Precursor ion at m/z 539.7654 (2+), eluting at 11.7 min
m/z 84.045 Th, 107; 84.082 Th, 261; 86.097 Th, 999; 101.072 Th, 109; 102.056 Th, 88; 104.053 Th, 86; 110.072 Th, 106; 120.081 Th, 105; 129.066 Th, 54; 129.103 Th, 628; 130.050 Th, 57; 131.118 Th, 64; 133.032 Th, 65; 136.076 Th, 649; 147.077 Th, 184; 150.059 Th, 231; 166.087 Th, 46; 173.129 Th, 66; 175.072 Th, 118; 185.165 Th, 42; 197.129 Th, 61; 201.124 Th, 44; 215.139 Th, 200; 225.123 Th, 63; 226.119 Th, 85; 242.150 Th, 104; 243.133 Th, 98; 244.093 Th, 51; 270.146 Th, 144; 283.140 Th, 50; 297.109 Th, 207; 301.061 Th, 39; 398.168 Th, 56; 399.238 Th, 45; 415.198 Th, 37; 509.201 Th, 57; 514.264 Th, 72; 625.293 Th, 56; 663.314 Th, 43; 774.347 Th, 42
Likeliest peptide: SSLQDGNKVM (prob. 80%)
Identified fragments:
m/z 84.045 Th, 107 [imm(Q-NH3)]; 84.082 Th, 261 [imm(K-NH3)]; 86.097 Th, 999 [imm(L/I)]; 101.072 Th, 109 [imm(Q)]; 102.056 Th, 88 [?]; 104.053 Th, 86 [imm(M)]; 110.072 Th, 106 [?]; 120.081 Th, 105 [?]; 129.066 Th, 54 [?]; 129.103 Th, 628 [?]; 130.050 Th, 57 [?]; 131.118 Th, 64 [?]; 133.032 Th, 65 [?]; 136.076 Th, 649 [?]; 147.077 Th, 184 [a2]; 150.059 Th, 231 [y1]; 166.087 Th, 46 [?]; 173.129 Th, 66 [?]; 175.072 Th, 118 [b2]; 185.165 Th, 42 [?]; 197.129 Th, 61 [?]; 201.124 Th, 44 [?]; 215.139 Th, 200 [?]; 225.123 Th, 63 [?]; 226.119 Th, 85 [?]; 242.150 Th, 104 [?]; 243.133 Th, 98 [?]; 244.093 Th, 51 [?]; 270.146 Th, 144 [b3-H2O]; 283.140 Th, 50 [?]; 297.109 Th, 207 [?]; 301.061 Th, 39 [?]; 398.168 Th, 56 [?]; 399.238 Th, 45 [internal GNKV]; 415.198 Th, 37 [?]; 509.201 Th, 57 [?]; 514.264 Th, 72 [?]; 625.293 Th, 56 [?]; 663.314 Th, 43 [y6]; 774.347 Th, 42 [y7-NH3]

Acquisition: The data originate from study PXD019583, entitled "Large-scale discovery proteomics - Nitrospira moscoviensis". Species: Nitrospira moscoviensis. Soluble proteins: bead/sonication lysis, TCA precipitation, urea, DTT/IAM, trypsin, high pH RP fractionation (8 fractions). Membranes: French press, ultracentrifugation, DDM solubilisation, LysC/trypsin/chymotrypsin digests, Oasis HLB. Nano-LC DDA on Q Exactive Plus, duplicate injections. Enzymatic digestion was performed using chymotrypsin.